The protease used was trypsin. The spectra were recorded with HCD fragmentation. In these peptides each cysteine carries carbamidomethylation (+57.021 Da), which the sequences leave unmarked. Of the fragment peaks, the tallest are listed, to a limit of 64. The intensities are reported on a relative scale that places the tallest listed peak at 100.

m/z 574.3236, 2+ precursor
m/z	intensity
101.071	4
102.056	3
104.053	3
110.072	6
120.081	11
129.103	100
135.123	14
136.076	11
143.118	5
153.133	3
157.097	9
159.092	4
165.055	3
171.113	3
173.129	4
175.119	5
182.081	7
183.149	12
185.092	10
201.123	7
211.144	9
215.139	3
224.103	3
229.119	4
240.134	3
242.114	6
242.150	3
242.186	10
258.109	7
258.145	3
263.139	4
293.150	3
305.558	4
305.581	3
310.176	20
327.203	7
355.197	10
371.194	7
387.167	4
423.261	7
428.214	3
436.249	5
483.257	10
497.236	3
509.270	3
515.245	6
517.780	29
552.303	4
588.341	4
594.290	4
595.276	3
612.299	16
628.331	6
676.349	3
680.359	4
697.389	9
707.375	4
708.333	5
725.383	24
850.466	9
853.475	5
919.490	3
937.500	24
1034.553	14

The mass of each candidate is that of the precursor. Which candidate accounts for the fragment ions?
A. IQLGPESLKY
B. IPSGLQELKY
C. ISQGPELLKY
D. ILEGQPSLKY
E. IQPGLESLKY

B (IPSGLQELKY).

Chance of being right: 0.99
What each peak is: immonium Q 101.071; immonium E 102.056; immonium Y 136.076; y1 182.081; a2 183.149; b2 211.144; internal PSG-18 224.103; internal SGL-18 240.134; internal PSG 242.114; internal SGL 258.145; y2-17 293.150; y2 310.176; a4 327.203; b4 355.197; internal LQE 371.194; y3 423.261; internal GLQE 428.214; internal PSGLQ 483.257; y9-17^2 509.270; y9^2 517.780; y4 552.303; internal PSGLQE 612.299; y5 680.359; a7 697.389; b7-18 707.375; b7 725.383; y7 850.466; y8-18 919.490; y8 937.500; y9 1034.553